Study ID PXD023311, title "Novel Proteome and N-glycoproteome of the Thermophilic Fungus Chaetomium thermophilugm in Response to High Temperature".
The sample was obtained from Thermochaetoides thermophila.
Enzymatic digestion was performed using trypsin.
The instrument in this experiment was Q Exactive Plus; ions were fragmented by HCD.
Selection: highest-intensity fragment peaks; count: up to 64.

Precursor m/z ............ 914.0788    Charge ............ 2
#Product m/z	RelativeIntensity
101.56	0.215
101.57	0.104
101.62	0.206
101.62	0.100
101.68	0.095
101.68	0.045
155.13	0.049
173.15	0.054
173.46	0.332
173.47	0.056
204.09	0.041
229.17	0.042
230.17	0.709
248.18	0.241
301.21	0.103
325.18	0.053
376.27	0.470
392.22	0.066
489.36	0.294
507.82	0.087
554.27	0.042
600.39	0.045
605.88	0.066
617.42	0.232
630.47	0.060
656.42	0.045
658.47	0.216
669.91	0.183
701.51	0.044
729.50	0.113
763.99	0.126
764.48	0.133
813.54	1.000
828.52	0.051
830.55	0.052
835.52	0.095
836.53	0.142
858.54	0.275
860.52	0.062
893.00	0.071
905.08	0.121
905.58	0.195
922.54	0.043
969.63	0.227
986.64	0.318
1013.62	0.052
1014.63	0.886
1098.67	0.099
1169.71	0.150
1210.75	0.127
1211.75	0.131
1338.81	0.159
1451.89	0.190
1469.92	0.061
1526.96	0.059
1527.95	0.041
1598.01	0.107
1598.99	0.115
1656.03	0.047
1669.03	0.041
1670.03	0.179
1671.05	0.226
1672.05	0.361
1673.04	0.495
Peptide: (+229.16)-AK(+229.16)AEGVPVQLK(+229.16) 90%
Modifications: a TMT 6/10/11-plex tag on the N-terminus, a TMT 6/10/11-plex tag on K2 and a TMT 6/10/11-plex tag on K11
Chemical formula: C75[13C]12H150N17[15N]3O21
Monoisotopic mass: 1826.1598 Da
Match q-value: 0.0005
From protein: 60S ribosomal protein l21-like protein (CTHT_0011760, G0S0Z3)
Residues: 119-129
Ion assignments:
230.17  intact tag
301.21  b1
325.18  int(PVQ)
376.27  y1
489.36  y2
507.82  b6^2
600.39  y3-NH3
605.88  b8^2
617.42  y3
630.47  a2
658.47  b2
669.91  b9^2
729.50  b3
763.99  y10^2
764.48  y10^2 isotope
813.54  y5
830.55  a4
858.54  b4
905.08  p-H2O^2
905.58  p-NH3^2
969.63  y7
986.64  a6
1014.63  b6
1098.67  y8
1169.71  y9
1210.75  b8
1211.75  b8 isotope
1338.81  b9
1451.89  b10
1526.96  y10